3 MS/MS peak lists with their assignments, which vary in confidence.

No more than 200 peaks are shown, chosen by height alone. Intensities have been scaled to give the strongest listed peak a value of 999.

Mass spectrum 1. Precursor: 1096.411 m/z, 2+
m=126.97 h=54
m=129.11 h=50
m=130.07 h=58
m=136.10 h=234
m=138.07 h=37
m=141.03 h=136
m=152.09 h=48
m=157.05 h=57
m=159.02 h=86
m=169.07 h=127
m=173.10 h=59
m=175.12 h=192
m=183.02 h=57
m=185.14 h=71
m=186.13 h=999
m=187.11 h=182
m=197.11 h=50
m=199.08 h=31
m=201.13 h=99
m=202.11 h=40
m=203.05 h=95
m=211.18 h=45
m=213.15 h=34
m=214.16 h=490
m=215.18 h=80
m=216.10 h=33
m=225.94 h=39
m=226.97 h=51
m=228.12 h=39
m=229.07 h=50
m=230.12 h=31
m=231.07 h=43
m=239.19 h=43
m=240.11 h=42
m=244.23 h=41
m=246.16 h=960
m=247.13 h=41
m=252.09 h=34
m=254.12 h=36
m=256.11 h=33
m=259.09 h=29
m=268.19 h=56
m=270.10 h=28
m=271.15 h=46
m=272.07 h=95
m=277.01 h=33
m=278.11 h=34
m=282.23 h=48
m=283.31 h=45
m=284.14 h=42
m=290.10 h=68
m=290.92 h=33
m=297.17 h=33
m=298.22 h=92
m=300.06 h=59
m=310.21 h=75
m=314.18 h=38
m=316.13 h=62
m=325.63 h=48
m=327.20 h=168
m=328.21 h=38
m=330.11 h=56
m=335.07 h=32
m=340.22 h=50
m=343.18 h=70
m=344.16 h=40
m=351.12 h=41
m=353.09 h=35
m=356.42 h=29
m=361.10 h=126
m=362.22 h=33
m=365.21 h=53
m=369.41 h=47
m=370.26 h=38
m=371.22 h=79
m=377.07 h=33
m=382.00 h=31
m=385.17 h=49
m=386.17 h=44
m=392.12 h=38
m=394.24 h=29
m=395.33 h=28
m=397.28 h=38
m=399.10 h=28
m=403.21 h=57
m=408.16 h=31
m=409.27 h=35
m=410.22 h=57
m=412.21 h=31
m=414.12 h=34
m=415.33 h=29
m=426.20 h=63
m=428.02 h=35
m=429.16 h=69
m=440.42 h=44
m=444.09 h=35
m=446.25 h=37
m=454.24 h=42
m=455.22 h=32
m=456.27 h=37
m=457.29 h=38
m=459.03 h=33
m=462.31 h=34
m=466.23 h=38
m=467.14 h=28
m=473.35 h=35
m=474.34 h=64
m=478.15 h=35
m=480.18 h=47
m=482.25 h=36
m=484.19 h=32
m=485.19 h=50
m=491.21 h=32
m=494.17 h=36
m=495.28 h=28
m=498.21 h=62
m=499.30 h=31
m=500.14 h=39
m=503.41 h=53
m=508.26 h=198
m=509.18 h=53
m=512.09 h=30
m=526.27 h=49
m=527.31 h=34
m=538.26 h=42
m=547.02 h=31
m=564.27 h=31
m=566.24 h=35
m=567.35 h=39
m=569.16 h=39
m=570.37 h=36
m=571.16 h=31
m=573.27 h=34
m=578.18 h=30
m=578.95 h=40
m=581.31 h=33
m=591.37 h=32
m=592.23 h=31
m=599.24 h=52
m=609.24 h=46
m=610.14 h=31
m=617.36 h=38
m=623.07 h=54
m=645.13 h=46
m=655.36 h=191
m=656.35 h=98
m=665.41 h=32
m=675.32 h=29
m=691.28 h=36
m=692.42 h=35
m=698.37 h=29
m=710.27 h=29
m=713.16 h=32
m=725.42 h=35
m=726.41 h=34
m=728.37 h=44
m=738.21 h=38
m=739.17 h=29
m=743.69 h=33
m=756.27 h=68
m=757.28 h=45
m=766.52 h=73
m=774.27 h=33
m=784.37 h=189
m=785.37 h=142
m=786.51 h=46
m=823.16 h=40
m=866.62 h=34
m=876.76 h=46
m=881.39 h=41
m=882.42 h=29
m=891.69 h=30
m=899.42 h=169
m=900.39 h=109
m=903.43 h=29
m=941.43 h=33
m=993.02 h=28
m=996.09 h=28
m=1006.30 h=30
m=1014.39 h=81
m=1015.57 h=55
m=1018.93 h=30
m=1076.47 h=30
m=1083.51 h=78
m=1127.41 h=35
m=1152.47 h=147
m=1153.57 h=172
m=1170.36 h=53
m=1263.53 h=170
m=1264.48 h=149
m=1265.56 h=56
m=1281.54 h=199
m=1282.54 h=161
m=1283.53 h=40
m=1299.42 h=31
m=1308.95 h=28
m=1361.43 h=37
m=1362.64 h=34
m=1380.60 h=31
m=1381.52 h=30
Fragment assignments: 175.12 -> y1 +R, 246.16 -> y2 +A, 361.10 -> y3 +D, 508.26 -> y4 +F, 655.36 -> y5 +F, 784.37 -> y6 +E, 899.42 -> y7 +D, 1014.39 -> y8 +D, 214.16 -> b2 +NV, 327.20 -> b3 +L, 494.17 -> b4 +S[Phospho], 609.24 -> b5 +D, 343.18 -> y3-H2O, 881.39 -> y7-H2O, 1083.51 -> y9-H3PO4, 197.11 -> b2-NH3, 310.21 -> b3-NH3, 186.13 -> a2, 466.23 -> a4, 362.22 -> y3 M+1, 509.18 -> y4 M+1, 656.35 -> y5 M+1, 900.39 -> y7 M+1, 1015.57 -> y8 M+1
Best hit: NVLS[Phospho]DSVESS[Phospho]DDEFFDAR
Probability: 0.35
Could also be: NVLSDSVES[Phospho]S[Phospho]DDEFFDAR, 0.25; NVLS[Phospho]DSVES[Phospho]SDDEFFDAR, 0.15; NVLSDS[Phospho]VESS[Phospho]DDEFFDAR, 0.15
From protein: Membrane-associated phosphatidylinositol transfer protein 3 (Pitpnm3, Q3UHE1); Residues: 22-39; Protein's organism: Mus musculus

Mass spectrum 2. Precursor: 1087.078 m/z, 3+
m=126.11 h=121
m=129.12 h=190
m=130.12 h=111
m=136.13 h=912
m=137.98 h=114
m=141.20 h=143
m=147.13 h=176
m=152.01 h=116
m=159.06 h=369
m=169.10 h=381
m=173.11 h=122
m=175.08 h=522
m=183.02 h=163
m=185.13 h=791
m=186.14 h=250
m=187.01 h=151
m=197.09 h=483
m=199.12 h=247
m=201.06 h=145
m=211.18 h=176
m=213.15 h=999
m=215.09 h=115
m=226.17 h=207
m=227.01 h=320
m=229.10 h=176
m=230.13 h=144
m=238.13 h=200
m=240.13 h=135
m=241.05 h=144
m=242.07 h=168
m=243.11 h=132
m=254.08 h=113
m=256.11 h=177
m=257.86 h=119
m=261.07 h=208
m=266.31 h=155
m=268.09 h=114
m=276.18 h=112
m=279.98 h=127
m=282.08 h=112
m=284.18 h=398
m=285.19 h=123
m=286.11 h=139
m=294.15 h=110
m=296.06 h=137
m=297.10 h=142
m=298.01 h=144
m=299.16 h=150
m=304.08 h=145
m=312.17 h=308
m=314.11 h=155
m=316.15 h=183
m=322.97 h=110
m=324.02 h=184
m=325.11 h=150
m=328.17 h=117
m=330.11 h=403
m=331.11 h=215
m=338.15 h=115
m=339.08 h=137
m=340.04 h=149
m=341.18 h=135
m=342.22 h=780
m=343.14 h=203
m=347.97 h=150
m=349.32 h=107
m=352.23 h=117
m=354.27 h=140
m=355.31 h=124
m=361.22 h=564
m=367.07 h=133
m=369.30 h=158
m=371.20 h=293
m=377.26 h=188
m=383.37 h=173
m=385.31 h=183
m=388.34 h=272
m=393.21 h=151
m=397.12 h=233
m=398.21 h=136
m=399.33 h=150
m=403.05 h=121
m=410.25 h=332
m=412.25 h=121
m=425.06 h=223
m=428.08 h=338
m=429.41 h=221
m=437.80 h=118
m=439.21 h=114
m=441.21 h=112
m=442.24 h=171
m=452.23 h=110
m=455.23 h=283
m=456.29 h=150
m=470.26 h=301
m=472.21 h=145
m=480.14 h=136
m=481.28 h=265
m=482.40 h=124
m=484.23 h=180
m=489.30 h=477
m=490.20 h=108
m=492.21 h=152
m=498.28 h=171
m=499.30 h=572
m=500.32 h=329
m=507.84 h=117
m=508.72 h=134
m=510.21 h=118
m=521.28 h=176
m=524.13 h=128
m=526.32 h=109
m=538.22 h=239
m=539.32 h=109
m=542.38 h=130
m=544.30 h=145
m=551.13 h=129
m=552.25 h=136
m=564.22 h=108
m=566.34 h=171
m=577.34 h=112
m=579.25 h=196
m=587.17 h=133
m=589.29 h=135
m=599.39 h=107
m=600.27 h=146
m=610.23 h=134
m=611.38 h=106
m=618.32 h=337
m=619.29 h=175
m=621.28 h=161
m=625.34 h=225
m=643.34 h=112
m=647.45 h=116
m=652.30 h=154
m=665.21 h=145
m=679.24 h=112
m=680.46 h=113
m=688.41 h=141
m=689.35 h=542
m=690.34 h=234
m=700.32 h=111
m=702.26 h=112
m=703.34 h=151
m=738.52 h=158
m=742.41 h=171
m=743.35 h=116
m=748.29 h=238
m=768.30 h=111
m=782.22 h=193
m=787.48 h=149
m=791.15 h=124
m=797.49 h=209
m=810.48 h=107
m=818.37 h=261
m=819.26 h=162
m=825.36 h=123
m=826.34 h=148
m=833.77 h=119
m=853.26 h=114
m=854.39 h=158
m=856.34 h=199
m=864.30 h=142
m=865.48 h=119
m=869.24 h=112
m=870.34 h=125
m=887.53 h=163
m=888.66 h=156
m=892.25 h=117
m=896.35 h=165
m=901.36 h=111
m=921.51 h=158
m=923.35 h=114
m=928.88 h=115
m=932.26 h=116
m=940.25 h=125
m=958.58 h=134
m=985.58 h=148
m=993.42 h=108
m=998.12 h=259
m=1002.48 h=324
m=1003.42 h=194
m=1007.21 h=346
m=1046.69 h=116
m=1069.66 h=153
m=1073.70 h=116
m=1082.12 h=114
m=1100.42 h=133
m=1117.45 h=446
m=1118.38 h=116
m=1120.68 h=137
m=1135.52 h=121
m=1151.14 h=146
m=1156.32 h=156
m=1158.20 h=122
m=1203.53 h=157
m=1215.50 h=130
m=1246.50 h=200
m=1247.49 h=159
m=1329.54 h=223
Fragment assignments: 175.08 -> y1 +R, 361.22 -> y3 +GE, 489.30 -> y4 +Q, 618.32 -> y5 +E, 689.35 -> y6 +A, 818.37 -> y7 +E, 1100.42 -> y9 +DS[Phospho], 1215.50 -> y10 +D, 864.30 -> y14++, 213.15 -> b2 +LV, 342.22 -> b3 +E, 455.23 -> b4 +L, 738.52 -> b7 +PVS, 958.58 -> b17++, 1002.48 -> y9-H3PO4, 1117.45 -> y10-H3PO4, 1246.50 -> y11-H3PO4, 185.13 -> a2, 490.20 -> y4 M+1, 619.29 -> y5 M+1, 690.34 -> y6 M+1, 819.26 -> y7 M+1, 1003.42 -> y9-H3PO4 M+1, 1118.38 -> y10-H3PO4 M+1, 1247.49 -> y11-H3PO4 M+1
Best hit: LVELPVSS[Phospho]QPSAEDS[Phospho]DTEDDS[Phospho]EAEQGER
Probability: 0.20
Could also be: LVELPVSSQPS[Phospho]AEDS[Phospho]DTEDDS[Phospho]EAEQGER, 0.15; LVELPVSS[Phospho]QPS[Phospho]AEDSDTEDDS[Phospho]EAEQGER, 0.15; LVELPVS[Phospho]S[Phospho]QPSAEDSDTEDDS[Phospho]EAEQGER, 0.10

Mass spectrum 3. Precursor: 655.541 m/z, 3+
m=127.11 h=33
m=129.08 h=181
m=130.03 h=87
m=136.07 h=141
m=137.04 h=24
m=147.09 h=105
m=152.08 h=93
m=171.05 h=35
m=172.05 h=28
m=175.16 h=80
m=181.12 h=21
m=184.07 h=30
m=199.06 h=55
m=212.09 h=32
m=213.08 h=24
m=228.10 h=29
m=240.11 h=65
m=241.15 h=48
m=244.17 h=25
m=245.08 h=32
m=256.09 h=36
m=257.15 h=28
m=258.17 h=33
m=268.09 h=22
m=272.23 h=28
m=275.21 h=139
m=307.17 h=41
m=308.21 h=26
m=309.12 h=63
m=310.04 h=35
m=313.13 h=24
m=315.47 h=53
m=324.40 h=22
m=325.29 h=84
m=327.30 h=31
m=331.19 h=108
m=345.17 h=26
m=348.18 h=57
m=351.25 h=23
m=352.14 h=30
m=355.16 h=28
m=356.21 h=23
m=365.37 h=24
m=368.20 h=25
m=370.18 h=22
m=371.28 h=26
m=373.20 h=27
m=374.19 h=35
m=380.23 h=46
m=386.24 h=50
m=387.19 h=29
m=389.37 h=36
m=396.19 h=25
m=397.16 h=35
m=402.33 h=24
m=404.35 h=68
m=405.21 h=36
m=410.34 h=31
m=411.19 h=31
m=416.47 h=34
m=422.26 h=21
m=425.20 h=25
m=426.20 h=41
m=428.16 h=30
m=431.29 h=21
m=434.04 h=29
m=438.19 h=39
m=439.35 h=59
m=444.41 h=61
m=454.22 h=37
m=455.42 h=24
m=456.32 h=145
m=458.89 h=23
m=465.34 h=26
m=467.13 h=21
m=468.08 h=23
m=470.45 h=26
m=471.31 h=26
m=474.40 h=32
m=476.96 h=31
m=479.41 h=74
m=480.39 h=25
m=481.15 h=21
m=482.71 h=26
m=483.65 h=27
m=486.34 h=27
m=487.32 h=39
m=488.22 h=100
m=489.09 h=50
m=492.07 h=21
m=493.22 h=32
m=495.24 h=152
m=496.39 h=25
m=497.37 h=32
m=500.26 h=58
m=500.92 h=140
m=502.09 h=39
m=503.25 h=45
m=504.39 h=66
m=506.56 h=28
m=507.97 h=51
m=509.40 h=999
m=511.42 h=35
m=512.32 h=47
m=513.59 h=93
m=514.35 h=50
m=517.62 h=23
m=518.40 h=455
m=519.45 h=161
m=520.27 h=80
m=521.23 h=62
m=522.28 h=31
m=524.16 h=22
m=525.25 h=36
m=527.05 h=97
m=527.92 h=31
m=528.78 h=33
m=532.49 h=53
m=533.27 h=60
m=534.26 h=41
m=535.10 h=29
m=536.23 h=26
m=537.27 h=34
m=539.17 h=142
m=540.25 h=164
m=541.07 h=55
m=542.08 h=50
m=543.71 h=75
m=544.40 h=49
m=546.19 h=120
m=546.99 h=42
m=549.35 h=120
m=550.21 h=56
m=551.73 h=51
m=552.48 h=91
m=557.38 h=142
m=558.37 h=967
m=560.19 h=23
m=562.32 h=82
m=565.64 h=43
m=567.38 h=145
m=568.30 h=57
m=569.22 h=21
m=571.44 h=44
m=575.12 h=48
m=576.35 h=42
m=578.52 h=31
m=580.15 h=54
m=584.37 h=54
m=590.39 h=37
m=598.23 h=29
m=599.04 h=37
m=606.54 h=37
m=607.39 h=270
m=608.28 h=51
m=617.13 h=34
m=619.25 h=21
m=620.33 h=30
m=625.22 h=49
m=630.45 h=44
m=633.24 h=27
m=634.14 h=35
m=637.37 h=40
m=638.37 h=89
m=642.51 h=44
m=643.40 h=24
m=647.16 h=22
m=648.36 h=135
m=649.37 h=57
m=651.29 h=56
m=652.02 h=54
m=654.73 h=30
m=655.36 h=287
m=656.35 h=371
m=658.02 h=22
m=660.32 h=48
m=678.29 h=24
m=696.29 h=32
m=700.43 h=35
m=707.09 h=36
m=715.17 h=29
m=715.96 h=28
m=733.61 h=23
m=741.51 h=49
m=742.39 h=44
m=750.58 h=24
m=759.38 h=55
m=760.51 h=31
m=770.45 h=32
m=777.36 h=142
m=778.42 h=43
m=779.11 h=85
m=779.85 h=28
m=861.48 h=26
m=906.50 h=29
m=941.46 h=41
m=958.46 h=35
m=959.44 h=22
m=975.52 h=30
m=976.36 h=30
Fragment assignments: none made
Best hit: unidentified

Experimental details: The sample was sourced from Mus musculus. What were the spectra measured on? Orbitrap Fusion Lumos. Fragments were measured at unit resolution, so match them within 0.5 m/z.